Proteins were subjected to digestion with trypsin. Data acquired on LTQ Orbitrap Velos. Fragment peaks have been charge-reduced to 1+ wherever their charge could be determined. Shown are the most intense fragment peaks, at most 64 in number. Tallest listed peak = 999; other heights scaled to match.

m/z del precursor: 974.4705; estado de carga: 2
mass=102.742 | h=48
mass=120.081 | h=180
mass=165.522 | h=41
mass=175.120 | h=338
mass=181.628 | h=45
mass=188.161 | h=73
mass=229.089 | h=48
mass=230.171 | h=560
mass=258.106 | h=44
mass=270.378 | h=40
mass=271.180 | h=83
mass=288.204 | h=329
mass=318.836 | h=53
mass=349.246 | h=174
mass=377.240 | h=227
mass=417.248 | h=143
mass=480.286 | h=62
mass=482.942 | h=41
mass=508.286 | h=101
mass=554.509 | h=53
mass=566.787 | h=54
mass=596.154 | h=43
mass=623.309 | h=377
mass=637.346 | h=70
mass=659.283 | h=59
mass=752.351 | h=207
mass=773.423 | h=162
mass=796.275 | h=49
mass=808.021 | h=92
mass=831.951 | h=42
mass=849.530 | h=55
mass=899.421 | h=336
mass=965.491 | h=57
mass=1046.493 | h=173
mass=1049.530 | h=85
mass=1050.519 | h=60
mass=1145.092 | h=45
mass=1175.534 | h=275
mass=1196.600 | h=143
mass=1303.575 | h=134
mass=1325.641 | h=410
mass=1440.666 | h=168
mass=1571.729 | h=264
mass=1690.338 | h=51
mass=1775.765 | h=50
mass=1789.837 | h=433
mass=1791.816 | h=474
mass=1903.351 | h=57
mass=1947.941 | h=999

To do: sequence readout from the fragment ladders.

A precursor at m/z 974.4705 with charge 2+ means a neutral mass of 1946.926 Da.

Stepping through the y ions from the C-terminus, beginning from water plus a proton (19.018):
y1 175.120: +156.102 = R
y2 288.204: +113.084 = L/I
y3 417.248: +129.044 = E
y(n) 773.423: +356.175 = an open gap
y(n) 1049.530: +276.107 = possibly E + F
y(n) 1196.600: +147.070 = F
y(n) 1325.641: +129.041 = E
y(n) 1440.666: +115.025 = D
Interval from the last y ion to the full peptide (MH+): 507.27 = possibly D + Y, or F + M, after taking off the terminal +229.16

The b ladder begins at 1.007 (a proton) and is read from the N-terminus:
b1 377.240: +376.233 = F with the terminal +229.16
b2 508.286: +131.046 = M
b3 623.309: +115.023 = D
b4 752.351: +129.042 = E
b5 899.421: +147.070 = F
b6 1046.493: +147.072 = F
b7 1175.534: +129.041 = E

Sequence with mass gaps: [+229.1629]-FMDEFFE{356.175}ELR. Mass does not tell L from I, so L stands for either.

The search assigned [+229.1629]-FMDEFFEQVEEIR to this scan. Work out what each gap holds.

- QVE: calculated 356.170, observed 356.175
Peptide mass: 1946.929 Da (calculated).

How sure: secure, 99%
Assignments:
175.120: y1
288.204: y2
417.248: y3
773.423: y6
1049.530: y8
1196.600: y9
1325.641: y10
1440.666: y11
377.240: b1
508.286: b2
623.309: b3
752.351: b4
899.421: b5
1046.493: b6
1175.534: b7
271.180: y2-NH3
349.246: a1
480.286: a2
1947.941: prec
120.081: immonium F
230.171: intact tag